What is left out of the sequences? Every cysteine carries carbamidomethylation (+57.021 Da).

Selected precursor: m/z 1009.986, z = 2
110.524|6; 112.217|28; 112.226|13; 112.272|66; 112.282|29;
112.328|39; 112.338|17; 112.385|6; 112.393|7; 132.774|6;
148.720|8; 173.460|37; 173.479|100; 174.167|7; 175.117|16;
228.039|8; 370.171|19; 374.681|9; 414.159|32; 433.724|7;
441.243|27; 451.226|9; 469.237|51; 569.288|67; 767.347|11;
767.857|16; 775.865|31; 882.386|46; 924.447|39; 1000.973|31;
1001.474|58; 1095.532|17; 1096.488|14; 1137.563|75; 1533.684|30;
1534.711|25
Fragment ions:
y1 +R	175.117
y10	924.447
y12 +GR	1137.563
y12++	569.288
y16++	775.865
b5	370.171
b6 +V	469.237
b10	882.386
b12 +GR	1095.532
y16-NH3	1533.684
y16-NH3++	767.347
b6-H2O	451.226
a6	441.243
precursor-H2O++	1000.973
precursor-NH3++	1001.474
int(P[+15.9949]GQD)	414.159
Best hit: AGPSGVP[+15.9949]GQDGRP[+15.9949]GPP[+15.9949]GPAGSR
Match confidence: 30%
Lower-ranked matches: something else (70%)

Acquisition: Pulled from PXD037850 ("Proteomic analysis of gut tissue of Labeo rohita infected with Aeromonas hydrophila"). This sample is of Labeo rohita origin. Enzymatic digestion was performed using trypsin. Tandem mass spectra were obtained on Orbitrap Fusion by means of HCD fragmentation.